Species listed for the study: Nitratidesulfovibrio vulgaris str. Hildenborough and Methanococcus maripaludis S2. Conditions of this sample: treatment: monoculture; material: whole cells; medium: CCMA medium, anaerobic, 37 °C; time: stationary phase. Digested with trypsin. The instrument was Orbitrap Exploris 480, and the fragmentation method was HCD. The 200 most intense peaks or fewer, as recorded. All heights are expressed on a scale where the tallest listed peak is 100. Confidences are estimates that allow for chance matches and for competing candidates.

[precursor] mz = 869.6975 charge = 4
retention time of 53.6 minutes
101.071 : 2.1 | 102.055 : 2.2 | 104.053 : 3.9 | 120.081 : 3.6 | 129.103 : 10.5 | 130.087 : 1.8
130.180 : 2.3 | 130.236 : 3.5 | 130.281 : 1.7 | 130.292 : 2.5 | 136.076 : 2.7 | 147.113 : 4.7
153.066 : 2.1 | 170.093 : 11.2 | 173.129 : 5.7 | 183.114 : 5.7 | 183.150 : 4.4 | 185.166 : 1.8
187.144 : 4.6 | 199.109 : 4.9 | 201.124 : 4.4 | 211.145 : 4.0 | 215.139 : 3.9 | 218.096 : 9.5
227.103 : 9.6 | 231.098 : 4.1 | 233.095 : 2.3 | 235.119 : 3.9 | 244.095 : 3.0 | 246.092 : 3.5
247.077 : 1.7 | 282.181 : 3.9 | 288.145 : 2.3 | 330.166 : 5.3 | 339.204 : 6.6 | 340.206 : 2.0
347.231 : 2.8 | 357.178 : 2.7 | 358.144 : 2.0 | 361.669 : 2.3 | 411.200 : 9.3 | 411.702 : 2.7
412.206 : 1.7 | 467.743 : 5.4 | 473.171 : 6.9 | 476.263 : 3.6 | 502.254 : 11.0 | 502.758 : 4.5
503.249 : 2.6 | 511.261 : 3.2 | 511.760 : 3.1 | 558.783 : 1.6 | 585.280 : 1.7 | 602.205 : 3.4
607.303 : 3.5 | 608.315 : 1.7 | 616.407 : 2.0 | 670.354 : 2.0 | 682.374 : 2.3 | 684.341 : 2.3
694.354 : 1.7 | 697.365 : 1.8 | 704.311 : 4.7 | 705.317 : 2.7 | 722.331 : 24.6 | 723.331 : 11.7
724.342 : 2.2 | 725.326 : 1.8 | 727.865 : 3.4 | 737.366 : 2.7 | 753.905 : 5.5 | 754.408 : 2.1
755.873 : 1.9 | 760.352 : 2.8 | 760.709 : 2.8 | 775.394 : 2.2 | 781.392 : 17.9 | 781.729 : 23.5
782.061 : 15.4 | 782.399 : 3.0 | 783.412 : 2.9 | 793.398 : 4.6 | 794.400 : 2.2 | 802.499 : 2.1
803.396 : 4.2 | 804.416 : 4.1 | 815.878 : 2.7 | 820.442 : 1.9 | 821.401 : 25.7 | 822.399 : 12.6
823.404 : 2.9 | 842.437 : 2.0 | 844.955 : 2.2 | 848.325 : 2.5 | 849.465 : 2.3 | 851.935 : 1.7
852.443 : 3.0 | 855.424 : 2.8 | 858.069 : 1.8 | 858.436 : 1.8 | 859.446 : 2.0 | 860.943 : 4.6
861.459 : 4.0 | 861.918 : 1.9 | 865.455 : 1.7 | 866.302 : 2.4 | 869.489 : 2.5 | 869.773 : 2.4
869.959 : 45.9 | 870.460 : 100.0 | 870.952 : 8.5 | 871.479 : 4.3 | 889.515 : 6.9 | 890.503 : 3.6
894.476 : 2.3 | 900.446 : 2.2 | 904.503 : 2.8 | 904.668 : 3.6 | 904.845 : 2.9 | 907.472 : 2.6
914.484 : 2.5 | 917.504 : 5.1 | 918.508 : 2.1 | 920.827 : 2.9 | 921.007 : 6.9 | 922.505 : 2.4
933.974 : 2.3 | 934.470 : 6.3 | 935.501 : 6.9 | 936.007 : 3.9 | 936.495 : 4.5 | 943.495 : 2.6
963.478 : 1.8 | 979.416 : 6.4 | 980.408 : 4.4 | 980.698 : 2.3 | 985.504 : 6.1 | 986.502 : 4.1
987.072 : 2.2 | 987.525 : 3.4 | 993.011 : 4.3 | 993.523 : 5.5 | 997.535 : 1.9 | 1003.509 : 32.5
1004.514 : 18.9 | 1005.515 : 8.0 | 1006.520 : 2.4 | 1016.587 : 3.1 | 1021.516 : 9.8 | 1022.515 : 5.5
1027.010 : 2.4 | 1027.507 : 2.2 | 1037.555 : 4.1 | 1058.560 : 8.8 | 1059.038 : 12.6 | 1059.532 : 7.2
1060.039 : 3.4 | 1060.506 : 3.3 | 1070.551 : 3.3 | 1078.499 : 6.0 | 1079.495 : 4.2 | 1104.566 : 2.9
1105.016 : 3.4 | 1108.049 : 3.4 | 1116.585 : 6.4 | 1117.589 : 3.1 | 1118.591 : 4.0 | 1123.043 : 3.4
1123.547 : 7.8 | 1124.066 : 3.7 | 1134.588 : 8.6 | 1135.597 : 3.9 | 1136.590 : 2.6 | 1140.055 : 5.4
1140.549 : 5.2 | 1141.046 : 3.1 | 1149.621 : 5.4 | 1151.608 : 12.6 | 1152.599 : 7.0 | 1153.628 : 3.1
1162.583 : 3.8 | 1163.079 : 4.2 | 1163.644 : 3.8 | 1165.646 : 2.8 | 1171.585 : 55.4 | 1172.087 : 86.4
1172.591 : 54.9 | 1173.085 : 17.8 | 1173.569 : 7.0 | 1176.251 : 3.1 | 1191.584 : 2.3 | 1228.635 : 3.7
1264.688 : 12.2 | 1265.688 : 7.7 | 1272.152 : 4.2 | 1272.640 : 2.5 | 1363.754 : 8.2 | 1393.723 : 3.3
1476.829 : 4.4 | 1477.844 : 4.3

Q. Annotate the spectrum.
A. 147.11 y1 +K, 347.23 y3 +SL, 616.41 y5 +RI, 889.52 y8 +ESG, 1151.61 y10 +FD, 1264.69 y11 +L, 1363.75 y12 +V, 682.37 y12^2, 1476.83 y13 +L, 935.50 y16^2 +ETY, 993.01 y17^2 +D, 1123.04 y19^2 +EM, 1171.59 y20^2 +P, 781.39 y20^3, 235.12 b2 +HP, 476.26 b5 +AGL, 607.30 b6 +M, 722.33 b7 +D, 361.67 b7^2, 821.40 b8 +V, 411.20 b8^2, 934.47 b9 +L, 467.74 b9^2, 1021.52 b10 +S, 511.26 b10^2, 1134.59 b11 +I, 129.10 y1-H2O, 130.09 y1-NH3, 987.53 y9-NH3, 1162.58 y20-H2O^2, 288.15 b3-H2O, 704.31 b7-H2O, 803.40 b8-H2O, 1003.51 b10-H2O, 502.25 b10-H2O^2, 1116.59 b11-H2O, 737.37 b14-H2O^2, 793.40 a8, 993.52 a10, 173.13 LS-CO internal, 183.11 LS-H2O internal, 183.15 IP-CO internal, 199.11 PE-CO internal, 201.12 LS internal, 211.15 IP internal, 227.10 PE internal, 231.10 ET internal, 247.08 MD internal, 339.20 PAGL internal, 358.14 PEM internal, 473.17 PEMD internal, 102.06 immonium E, 104.05 immonium M, 120.08 immonium F, 136.08 immonium Y, 340.21 PAGL internal 13C, 411.70 b8^2 13C, 412.21 b8^2 13C2, 502.76 b10-H2O^2 13C, 511.76 b10^2 13C, 705.32 b7-H2O 13C, 723.33 b7 13C, 781.73 y20^3 13C, 782.06 y20^3 13C2, 782.40 y20^3 13C3, 794.40 a8 13C, 822.40 b8 13C, 823.40 b8 13C2, 936.01 y16^2 13C, 1004.51 b10-H2O 13C, 1005.52 b10-H2O 13C2, 1006.52 b10-H2O 13C3, 1022.52 b10 13C, 1117.59 b11-H2O 13C, 1118.59 b11-H2O 13C2, 1123.55 y19^2 13C, 1135.60 b11 13C, 1163.08 y20-H2O^2 13C, 1172.09 y20^2 13C, 1172.59 y20^2 13C2, 1173.09 y20^2 13C3, 1265.69 y11 13C, 1477.84 y13 13C

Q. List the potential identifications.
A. HPAGLMDVLSIPEMDETYLVLFDESGRISLK
Certainty: very strong, 99%

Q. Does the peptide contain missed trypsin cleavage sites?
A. Total missed: 1 (after R27).

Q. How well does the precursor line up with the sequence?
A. The calculated m/z equals 869.6926; accordingly, the error equals +5.6 ppm.

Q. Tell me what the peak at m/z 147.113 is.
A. It is y1 at m/z 147.113: the last residue (K), charge 1+.